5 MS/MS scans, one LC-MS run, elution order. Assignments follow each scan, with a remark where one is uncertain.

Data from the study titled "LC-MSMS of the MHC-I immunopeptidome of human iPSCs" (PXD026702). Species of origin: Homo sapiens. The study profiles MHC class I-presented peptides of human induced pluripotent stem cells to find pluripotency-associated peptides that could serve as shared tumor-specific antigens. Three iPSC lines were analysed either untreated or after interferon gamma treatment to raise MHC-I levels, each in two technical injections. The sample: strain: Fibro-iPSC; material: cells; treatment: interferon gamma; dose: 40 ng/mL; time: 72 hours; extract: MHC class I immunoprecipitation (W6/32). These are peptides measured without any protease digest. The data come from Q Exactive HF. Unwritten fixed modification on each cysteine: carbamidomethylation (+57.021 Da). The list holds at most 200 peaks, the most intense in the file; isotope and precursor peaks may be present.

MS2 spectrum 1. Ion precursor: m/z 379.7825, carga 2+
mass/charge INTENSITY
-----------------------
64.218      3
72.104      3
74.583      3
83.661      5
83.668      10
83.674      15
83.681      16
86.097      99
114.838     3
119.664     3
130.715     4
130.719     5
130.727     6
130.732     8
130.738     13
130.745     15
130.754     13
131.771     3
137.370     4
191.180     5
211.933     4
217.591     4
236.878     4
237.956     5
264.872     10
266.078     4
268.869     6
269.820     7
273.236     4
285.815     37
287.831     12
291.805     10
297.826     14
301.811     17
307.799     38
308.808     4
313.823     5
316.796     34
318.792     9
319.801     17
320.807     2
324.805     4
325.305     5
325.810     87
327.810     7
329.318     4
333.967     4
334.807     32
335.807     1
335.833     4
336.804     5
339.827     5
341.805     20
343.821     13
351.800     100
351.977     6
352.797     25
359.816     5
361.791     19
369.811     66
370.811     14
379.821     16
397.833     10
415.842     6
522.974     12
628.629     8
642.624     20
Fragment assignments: none
Proposed sequence: unidentified

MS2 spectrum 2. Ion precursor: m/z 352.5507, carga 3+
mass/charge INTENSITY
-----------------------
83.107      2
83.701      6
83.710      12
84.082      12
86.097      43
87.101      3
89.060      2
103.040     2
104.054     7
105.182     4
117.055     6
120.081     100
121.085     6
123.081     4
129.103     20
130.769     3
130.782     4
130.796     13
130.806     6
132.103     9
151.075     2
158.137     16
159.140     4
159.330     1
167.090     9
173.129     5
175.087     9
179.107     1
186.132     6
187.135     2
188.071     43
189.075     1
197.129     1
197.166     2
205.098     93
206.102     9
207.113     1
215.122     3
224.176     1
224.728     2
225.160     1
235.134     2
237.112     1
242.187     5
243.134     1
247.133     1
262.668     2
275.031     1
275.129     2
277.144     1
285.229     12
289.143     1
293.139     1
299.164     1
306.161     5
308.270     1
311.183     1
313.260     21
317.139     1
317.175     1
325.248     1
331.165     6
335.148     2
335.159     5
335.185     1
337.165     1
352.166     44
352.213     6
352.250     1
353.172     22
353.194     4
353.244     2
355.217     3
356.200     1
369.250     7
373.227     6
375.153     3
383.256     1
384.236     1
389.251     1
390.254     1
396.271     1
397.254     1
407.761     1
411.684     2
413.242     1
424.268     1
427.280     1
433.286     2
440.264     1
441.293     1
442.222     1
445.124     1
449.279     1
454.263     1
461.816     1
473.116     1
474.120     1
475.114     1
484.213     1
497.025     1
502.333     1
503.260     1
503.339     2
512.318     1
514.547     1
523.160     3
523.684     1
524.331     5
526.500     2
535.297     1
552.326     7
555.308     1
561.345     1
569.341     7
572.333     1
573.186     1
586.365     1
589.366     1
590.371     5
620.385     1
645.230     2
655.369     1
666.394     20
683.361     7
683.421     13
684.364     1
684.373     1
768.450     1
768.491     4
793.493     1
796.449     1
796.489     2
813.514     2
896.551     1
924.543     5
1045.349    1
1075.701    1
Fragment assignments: 132.103 is y1, 586.365 is y5, 683.421 is y6, 242.187 is b2, 373.227 is b3, 796.489 is b7, 924.543 is b8, 243.134 is y2-NH3, 512.318 is y4-NH3, 569.341 is y5-NH3, 666.394 is y6-NH3, 224.176 is b2-H2O, 225.160 is b2-NH3, 355.217 is b3-H2O, 356.200 is b3-NH3, 454.263 is b8-NH3(2+), 768.491 is a7, 896.551 is a8, 84.082 is immonium K-NH3, 86.097 is immonium L/I, 104.054 is immonium M, 87.101 is immonium L/I iso1
Proposed sequence: KLMPGRIQL, leaning, 80%; alternatively other, doubtful, 20%

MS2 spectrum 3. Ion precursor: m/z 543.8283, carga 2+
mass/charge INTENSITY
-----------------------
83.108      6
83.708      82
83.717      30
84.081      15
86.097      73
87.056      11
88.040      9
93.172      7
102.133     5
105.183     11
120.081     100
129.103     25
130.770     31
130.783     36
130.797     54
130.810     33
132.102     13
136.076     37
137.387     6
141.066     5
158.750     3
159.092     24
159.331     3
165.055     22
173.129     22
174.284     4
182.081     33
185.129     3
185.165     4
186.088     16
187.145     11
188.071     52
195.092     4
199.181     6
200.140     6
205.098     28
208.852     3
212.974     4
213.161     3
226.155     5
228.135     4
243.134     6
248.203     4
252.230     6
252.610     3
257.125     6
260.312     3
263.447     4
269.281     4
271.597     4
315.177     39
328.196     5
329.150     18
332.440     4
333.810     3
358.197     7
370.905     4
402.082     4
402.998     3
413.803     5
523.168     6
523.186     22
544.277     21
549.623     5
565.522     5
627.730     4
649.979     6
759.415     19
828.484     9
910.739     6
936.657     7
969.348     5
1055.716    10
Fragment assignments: none
Proposed sequence: unknown

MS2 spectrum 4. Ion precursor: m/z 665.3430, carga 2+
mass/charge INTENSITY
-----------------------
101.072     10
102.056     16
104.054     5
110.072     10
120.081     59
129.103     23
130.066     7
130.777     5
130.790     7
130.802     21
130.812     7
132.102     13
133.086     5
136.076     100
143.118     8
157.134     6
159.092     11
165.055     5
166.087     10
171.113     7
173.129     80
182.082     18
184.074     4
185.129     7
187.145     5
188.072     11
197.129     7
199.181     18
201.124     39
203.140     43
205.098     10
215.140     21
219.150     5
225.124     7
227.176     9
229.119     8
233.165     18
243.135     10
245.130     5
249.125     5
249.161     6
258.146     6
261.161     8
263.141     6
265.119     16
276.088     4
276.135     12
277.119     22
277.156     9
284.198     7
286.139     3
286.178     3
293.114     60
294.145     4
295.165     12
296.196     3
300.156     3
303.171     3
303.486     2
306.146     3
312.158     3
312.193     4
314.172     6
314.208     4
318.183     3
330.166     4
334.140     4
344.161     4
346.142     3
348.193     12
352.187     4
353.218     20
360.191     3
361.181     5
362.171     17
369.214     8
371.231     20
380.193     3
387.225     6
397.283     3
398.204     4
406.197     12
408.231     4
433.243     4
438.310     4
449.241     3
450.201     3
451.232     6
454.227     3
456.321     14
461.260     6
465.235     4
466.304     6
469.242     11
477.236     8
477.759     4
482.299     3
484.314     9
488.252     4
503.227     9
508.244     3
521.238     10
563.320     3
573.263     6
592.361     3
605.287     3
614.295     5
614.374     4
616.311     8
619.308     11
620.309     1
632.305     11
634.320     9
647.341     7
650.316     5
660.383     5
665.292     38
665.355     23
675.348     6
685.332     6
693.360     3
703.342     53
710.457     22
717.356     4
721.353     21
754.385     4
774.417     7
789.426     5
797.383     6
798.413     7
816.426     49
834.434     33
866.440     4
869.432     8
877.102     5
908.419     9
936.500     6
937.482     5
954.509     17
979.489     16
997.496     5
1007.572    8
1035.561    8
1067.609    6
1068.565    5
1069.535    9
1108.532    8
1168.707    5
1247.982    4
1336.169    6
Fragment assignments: none
Proposed sequence: no peptide assigned

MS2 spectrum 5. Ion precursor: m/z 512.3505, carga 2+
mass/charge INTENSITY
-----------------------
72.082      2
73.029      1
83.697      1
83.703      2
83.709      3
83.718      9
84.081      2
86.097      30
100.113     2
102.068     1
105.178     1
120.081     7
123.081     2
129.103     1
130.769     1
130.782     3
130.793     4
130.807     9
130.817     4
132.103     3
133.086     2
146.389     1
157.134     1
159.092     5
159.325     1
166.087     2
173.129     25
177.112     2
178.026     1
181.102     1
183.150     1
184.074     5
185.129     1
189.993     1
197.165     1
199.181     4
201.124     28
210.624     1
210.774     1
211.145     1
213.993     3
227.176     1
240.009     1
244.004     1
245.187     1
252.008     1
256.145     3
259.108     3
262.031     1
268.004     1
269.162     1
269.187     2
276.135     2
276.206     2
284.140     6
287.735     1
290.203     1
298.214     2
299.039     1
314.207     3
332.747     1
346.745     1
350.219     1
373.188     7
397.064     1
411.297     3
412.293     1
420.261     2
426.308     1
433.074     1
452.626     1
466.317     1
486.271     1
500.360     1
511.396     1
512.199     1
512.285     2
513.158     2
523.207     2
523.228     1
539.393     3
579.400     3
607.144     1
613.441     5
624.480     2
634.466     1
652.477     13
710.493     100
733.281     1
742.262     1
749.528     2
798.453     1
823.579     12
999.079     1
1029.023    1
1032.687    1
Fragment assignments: 132.103 is y1, 613.441 is y5, 710.493 is y6, 823.579 is y7, 412.293 is y7(2+), 201.124 is b2, 314.207 is b3, 173.129 is a2, 183.150 is int. LP-CO, 199.181 is int. IL-CO, 211.145 is int. LP, 227.176 is int. IL, 579.400 is int. PVILR, 72.082 is immonium V, 86.097 is immonium L/I
Proposed sequence: SILPVILRL, leaning, 75%; alternatively other, doubtful, 25%
Probable second peptide in the scan: KLALLLPWA (2+), giving 276.135 is y2, 373.188 is y3, 426.308 is b4, 486.271 is y4, 539.393 is b5, 652.477 is b6, 749.528 is b7